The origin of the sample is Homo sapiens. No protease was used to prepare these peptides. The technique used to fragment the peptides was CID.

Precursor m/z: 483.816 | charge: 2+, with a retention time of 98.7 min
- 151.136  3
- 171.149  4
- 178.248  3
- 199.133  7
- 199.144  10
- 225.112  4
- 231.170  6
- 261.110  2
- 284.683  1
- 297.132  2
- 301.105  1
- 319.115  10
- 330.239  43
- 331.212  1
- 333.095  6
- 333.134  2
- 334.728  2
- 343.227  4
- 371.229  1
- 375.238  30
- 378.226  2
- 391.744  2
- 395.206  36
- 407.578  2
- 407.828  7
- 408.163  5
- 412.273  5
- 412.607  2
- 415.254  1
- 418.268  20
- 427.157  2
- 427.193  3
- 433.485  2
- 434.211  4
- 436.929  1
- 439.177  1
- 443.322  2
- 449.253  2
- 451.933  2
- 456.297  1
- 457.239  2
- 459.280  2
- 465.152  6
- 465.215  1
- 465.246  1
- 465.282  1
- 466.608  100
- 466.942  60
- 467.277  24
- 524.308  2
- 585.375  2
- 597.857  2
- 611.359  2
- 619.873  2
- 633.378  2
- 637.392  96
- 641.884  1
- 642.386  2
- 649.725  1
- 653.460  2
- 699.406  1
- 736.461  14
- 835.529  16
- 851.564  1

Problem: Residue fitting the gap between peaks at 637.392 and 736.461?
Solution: They sit 99.069 apart, and that matches valine (V) (residue mass 99.068).

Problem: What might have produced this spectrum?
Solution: AELPIIVVL
ID confidence: 99%
Alternatives: n/a

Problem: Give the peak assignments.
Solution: 231.17 = y2+, 330.24 = y3+, 443.32 = y4+, 524.31 = b5+, 637.39 = b6+, 653.46 = y6+, 736.46 = b7+, 835.53 = b8+

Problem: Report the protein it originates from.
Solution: Transformation/transcription domain-associated protein (TRRAP, Q9Y4A5), residues 226 to 234.

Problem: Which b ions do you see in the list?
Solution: b5, b6, b7 and b8.

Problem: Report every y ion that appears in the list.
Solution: y2, y3, y4 and y6.

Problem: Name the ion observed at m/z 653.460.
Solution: Peak at m/z 653.460, assigned y6+: the last 6 residues (PIIVVL), charge 1+.